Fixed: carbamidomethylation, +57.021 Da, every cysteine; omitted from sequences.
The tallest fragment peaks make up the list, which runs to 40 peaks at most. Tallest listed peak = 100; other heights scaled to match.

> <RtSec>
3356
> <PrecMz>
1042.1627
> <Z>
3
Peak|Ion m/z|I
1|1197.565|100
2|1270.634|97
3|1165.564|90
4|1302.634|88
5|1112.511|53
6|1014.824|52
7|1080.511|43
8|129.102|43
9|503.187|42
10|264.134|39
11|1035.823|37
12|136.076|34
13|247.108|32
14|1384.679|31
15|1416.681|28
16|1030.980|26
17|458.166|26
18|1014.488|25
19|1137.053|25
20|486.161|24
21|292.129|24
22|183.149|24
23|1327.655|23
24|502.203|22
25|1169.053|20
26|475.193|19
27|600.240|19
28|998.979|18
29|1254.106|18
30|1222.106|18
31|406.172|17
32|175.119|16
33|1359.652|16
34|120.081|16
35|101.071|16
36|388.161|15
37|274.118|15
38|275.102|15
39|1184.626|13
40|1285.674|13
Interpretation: QYNNPIGLYSAETLREM(ox)AQMYQMSLR with an M+1 precursor (45%) / QYNNPIGLYSAETLREMAQM(ox)YQMSLR with an M+1 precursor (35%) / QYNNPIGLYSAETLREMAQMYQM(ox)SLR with an M+1 precursor (10%)
These differ only in where the modification sits.
Measured neutral mass: 3123.466 Da (M+1 peak)
Peak identities (best match): a1 = 101.07; imm Y = 136.08; y1 = 175.12; a2 = 264.13; b2-H2O = 274.12; b2-NH3 = 275.10; b2 = 292.13; b3-H2O = 388.16; b3 = 406.17; b4-H2O = 502.20; b4-NH3 = 503.19; b5-NH3 = 600.24; b17++ = 998.98; y17++ = 1030.98; prec-H2O+++ = 1035.82; y18-CH4SO++ = 1080.51; y18++ = 1112.51; y19-CH4SO++ = 1137.05; y20-CH4SO++ = 1165.56; y19++ = 1169.05; y20++ = 1197.57; y21-CH4SO++ = 1222.11; y21++ = 1254.11; y22-CH4SO++ = 1270.63; y22++ = 1302.63; y23-CH4SO++ = 1327.66; y23++ = 1359.65; y24-CH4SO++ = 1384.68; y24++ = 1416.68

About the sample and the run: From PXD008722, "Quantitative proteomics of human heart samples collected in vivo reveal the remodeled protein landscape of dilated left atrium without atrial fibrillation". The material is from Homo sapiens. Protein cleavage by trypsin. Instrument and fragmentation method: Q Exactive, HCD.